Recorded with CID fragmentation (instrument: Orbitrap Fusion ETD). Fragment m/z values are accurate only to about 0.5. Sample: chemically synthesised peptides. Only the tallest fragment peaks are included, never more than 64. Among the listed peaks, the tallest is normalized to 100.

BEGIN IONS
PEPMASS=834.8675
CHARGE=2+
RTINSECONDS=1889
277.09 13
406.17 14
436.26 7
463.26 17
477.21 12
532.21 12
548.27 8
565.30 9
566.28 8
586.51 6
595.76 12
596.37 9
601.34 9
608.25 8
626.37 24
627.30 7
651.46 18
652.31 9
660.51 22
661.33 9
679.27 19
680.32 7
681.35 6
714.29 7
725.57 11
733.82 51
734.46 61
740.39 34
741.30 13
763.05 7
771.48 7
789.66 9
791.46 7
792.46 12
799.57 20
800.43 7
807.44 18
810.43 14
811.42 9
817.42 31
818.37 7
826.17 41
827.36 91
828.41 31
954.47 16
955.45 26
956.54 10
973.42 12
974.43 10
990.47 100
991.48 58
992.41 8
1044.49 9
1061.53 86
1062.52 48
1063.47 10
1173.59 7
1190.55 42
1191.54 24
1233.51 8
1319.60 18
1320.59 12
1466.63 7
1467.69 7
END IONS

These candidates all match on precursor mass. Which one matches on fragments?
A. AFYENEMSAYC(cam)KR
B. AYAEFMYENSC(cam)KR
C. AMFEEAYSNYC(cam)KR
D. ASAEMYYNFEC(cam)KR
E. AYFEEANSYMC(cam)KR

AMFEEAYSNYC(cam)KR, listed as C. Totals of matched b and y ions: 5 for A, 3 for B, 15 for C, 2 for D and 2 for E.

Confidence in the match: 0.99
Peaks accounted for:
mz,ion
463.26,y3
626.37,y4
740.39,y5
827.36,y6
990.47,y7
1061.53,y8
1190.55,y9
595.76,y9^2
1319.60,y10
660.51,y10^2
733.82,y11^2
799.57,y12^2
608.25,b5
679.27,b6
810.43,y6-NH3
973.42,y7-NH3
1044.49,y8-NH3
1173.59,y9-NH3
651.46,y10-H2O^2
826.17,precursor-H2O^2
627.30,y4 M+1
680.32,b6 M+1
741.30,y5 M+1
811.42,y6-NH3 M+1
828.41,y6 M+1
991.48,y7 M+1
1062.52,y8 M+1
1191.54,y9 M+1
1320.59,y10 M+1